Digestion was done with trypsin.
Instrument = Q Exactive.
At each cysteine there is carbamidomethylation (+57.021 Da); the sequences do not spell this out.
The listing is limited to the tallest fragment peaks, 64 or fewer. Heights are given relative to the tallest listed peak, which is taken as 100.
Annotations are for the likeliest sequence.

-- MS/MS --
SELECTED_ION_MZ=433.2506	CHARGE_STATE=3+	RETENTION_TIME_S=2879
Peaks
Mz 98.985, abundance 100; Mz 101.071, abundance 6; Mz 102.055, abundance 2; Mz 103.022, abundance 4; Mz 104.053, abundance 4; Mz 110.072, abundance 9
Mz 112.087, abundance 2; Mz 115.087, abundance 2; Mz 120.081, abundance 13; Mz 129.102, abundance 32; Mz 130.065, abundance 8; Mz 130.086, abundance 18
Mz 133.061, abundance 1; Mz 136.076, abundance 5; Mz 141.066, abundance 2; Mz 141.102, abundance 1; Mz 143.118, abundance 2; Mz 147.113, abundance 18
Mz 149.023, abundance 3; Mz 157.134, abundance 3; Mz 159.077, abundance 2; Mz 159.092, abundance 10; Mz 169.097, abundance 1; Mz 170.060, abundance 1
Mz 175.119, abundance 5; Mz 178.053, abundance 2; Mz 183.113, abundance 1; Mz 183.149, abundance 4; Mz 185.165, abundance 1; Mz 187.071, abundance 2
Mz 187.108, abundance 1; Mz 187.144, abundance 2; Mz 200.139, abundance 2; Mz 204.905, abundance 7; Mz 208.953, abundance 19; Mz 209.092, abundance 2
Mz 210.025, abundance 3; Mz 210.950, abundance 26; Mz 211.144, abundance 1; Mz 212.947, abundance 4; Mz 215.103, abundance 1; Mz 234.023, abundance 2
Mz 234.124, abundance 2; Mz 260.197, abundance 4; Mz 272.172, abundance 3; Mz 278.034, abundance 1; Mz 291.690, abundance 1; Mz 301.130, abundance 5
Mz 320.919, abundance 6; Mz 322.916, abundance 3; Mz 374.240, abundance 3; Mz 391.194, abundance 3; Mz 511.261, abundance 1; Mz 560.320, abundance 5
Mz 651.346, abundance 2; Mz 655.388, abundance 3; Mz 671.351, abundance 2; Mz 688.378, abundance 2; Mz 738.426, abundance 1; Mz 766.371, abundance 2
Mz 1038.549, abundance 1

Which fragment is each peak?
147.11 = y1 +K, 260.20 = y2 +I, 374.24 = y3 +N, 560.32 = y4 +W, 688.38 = y5 +Q, 738.43 = b6, 1038.55 = b8 +WN, 129.10 = y1-H2O, 130.09 = y1-NH3, 671.35 = y5-NH3, 511.26 = b8-NH3^2, 101.07 = immonium Q, 112.09 = immonium R-NH3, 159.09 = immonium W

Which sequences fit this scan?
DKRPLQWNIK (99%)

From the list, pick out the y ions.
y1, y2, y3, y4 and y5.

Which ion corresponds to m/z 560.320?
The ion at m/z 560.320 is y4, corresponding to the last 4 residues (WNIK), charge 1+.